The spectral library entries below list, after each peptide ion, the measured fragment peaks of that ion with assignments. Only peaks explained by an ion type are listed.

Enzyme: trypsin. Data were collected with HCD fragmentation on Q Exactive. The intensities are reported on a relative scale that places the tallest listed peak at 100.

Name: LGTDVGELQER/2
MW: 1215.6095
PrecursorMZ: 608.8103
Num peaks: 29
86.098 39 L/I immonium
143.117 8 a_2
159.076 4 internal GT
171.112 17 b_2
175.118 13 y_1
199.070 5 internal TD-H2O
217.081 7 internal TD
254.148 3 b_3-H2O
256.091 4 internal GTD-H2O
272.162 7 b_3
274.101 6 internal GTD
304.160 4 y_2
369.174 9 b_4-H2O
373.170 7 internal GTDV
387.186 14 b_4
432.216 8 y_3
458.259 13 a_5
468.242 6 b_5-H2O
486.253 5 b_5
514.753 7 y_9-H2O++
543.261 12 y_10-H2O++
545.301 17 y_4
599.805 19 prec-H2O++
674.343 12 y_5
731.364 100 y_6
830.431 28 y_7
945.458 20 y_8
1046.501 7 y_9
1103.526 15 y_10
ID confidence: secure, 99%

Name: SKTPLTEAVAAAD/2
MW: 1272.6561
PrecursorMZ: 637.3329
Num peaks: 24
134.044 40 y_1
205.081 100 y_2
214.117 12 internal AAA
216.133 33 b_2
242.148 17 internal AVA
276.118 24 y_3
317.180 16 b_3
347.153 14 y_4
371.191 11 internal EAVA
414.724 30 b_8++
455.252 9 b_9-H2O++
464.259 40 b_9++
490.772 24 b_10-H2O++
499.778 28 b_10++
526.291 17 b_11-H2O++
535.298 13 b_11++
611.341 16 b_6-NH3
757.400 11 b_7
828.442 42 b_8
909.500 12 b_9-H2O
927.509 30 b_9
980.529 10 b_10-H2O
998.545 41 b_10
1069.580 41 b_11
ID confidence: secure, 99%